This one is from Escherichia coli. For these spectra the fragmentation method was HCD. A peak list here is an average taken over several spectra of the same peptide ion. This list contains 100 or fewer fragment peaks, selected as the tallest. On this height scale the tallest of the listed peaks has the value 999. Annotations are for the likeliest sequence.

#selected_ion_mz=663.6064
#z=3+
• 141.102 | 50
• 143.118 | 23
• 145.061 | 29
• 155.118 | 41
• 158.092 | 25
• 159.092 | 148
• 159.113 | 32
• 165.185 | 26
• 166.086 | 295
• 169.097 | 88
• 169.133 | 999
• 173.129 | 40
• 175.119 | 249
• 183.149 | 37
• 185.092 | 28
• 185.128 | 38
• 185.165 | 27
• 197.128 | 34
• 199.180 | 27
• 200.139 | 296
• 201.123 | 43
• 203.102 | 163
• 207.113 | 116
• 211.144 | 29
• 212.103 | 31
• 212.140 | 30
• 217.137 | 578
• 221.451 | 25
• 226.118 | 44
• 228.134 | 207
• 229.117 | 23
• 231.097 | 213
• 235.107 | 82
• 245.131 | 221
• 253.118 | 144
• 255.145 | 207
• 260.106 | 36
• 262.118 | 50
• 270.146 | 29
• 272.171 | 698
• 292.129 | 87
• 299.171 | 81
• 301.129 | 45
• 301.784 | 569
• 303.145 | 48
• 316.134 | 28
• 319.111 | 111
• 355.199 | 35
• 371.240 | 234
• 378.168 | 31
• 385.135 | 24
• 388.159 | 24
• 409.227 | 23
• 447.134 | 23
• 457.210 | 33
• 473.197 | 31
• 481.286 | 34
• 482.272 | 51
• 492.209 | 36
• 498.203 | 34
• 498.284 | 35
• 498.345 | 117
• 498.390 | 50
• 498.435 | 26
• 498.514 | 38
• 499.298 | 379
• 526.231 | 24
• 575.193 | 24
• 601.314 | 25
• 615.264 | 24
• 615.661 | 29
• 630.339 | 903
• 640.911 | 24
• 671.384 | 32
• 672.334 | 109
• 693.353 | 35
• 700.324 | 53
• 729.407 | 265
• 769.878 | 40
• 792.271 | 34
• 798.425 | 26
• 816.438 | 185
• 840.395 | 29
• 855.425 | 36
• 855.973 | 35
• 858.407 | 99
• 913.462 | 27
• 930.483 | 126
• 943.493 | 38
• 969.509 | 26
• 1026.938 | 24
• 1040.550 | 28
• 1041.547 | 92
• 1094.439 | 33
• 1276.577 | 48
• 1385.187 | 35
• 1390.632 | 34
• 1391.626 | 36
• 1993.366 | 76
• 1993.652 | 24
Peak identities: [(175.119, "y1"), (272.171, "y2"), (371.240, "y3"), (499.298, "y4"), (630.339, "y5"), (729.407, "y6"), (816.438, "y7"), (930.483, "y8"), (245.131, "b2"), (158.092, "y1-17"), (255.145, "y2-17"), (481.286, "y4-18"), (482.272, "y4-17"), (798.425, "y7-18"), (913.462, "y8-17"), (457.210, "b4-98"), (217.137, "a2"), (169.133, "int. VP-28"), (197.128, "int. VP"), (200.139, "int. QV-28"), (228.134, "int. QV"), (260.106, "int. MQ"), (262.118, "int. FN")]
Proposed sequence: LMT[Phospho]EFNY[Phospho]NSVMQVPR
P(correct): 0.99
Runners-up: none
Bond coverage: 9 of 14 | Protein: Large ribosomal subunit protein uL5 (rplE, P62399) | Taxon: Escherichia coli | Order not shown by the fragments: L1-M2, T3-Y7